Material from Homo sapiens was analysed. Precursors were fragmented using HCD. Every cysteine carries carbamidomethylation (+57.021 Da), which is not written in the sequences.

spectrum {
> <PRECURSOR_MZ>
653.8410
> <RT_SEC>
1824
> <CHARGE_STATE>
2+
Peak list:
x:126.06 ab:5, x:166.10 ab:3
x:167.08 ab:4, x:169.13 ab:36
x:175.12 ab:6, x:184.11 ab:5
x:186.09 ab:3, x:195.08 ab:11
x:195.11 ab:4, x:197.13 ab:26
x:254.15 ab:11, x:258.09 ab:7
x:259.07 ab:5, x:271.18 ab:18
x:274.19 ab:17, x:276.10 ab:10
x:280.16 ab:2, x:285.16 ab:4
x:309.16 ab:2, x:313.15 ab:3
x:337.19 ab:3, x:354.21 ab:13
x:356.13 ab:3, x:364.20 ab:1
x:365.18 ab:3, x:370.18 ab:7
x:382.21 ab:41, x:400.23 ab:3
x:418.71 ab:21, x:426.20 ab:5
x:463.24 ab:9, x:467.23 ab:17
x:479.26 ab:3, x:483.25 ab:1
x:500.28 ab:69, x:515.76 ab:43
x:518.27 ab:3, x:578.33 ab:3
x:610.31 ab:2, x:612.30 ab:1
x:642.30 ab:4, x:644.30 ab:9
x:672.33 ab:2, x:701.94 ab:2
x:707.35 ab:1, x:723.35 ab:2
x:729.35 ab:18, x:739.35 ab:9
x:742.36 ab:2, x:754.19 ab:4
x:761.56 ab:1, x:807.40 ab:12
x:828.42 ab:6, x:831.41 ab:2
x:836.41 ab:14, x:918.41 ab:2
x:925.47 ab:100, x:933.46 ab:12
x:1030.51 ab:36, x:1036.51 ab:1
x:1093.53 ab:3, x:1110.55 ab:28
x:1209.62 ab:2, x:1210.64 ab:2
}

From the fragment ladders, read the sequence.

Given a precursor m/z of 653.8410 and a charge of 2+, the neutral mass equals 1305.667 Da.

Start at 19.018 (water plus a proton) and follow the y series from the C-terminus:
y1 175.12: +156.10 = R
y2 274.19: +99.07 = V
y4 500.28: +226.09 = perhaps E + P (order unknown)
y6 672.33: +172.05 = perhaps D + G (order unknown)
y7 729.35: +57.02 = G
y8 828.42: +99.07 = V
y9 925.47: +97.05 = P
y11 1110.55: +185.08 = perhaps A + N, or G + Q (order unknown)
y12 1209.62: +99.07 = V
Remaining mass between the last y ion and MH+: 97.05 = P

b series, read from the N-terminus, beginning at a proton (1.007):
b2 197.13: +196.12 = perhaps P + V (order unknown)
b3 254.15: +57.02 = G
b4 382.21: +128.06 = Q
b5 479.26: +97.05 = P
b6 578.33: +99.07 = V
b ion 807.40: +229.07 = perhaps D + N (order unknown)

That gives PVGQPVG(172.05 Da)(226.09 Da)VR; these steps do not settle the rest.

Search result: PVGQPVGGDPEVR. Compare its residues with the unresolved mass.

172.05: GD, 172.048 by calculation
226.09: PE, 226.095 by calculation
The whole peptide comes to 1305.668 Da, against 1305.667 measured.

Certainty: 0.99
Identified fragments: 169.13 [a(2)] | 175.12 [y(1)] | 186.09 [int GQ] | 197.13 [b(2)] | 254.15 [b(3)] | 274.19 [y(2)] | 285.16 [int VGQ] | 354.21 [a(4)] | 364.20 [b(4)-18] | 365.18 [y(7)^2] | 382.21 [b(4)] | 426.20 [int PVGGD] | 463.24 [y(9)^2] | 479.26 [b(5)] | 483.25 [y(4)-17] | 500.28 [y(4)] | 518.27 [y(10)-18^2] | 578.33 [b(6)] | 672.33 [y(6)] | 729.35 [y(7)] | 807.40 [b(9)] | 828.42 [y(8)] | 925.47 [y(9)] | 1036.51 [y(10)-17] | 1093.53 [y(11)-17] | 1110.55 [y(11)] | 1209.62 [y(12)]